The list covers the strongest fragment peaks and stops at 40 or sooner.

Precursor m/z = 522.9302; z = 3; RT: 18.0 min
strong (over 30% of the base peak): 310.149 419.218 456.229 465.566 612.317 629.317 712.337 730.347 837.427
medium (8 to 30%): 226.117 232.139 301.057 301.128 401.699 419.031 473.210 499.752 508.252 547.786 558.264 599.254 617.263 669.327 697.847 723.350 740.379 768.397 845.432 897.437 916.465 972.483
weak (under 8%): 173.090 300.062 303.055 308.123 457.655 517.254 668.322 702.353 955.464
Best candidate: TAHYGSLPQK(+27.99)SHGR (90%)
Chemical formula: C67H103N23O21 | Calculated monoisotopic mass: 1565.7699 Da | Error: -0.7 ppm | Bonds covered: 9 of 13 | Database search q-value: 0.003 | Source protein: Myelin basic protein (MBP, P02686) | Residues: 200-213 | Species: Homo sapiens | Observed mass: 1565.769 Da | Order not shown by the fragments: T1-A2, G5-S6, S11-H12, G13-R14
Peak annotations:
173.090  b2
226.117  int(PQ)
232.139  y2
301.128  int(HY)
308.123  int(YGS)
310.149  b3
419.218  y7++
456.229  y4
465.566  y12+++
473.210  b4
517.254  parent-NH3+++
547.786  y10++
599.254  b6-H2O
612.317  y5
617.263  b6
629.317  y11++
668.322  b12++
697.847  y12++
702.353  a7
712.337  b7-H2O
723.350  y6-NH3
730.347  b7
740.379  y6
837.427  y7
955.464  b9

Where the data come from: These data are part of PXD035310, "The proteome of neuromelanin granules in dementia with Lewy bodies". The sample under study is from Homo sapiens. Exploratory study of the proteome of neuromelanin granules and the surrounding substantia nigra tissue, isolated by laser microdissection from post-mortem brains of dementia with Lewy bodies cases and healthy controls. Global label-free data-dependent proteomics was validated by targeted parallel reaction monitoring. The digesting enzyme was trypsin. Recorded with HCD fragmentation (instrument: Orbitrap Fusion Lumos).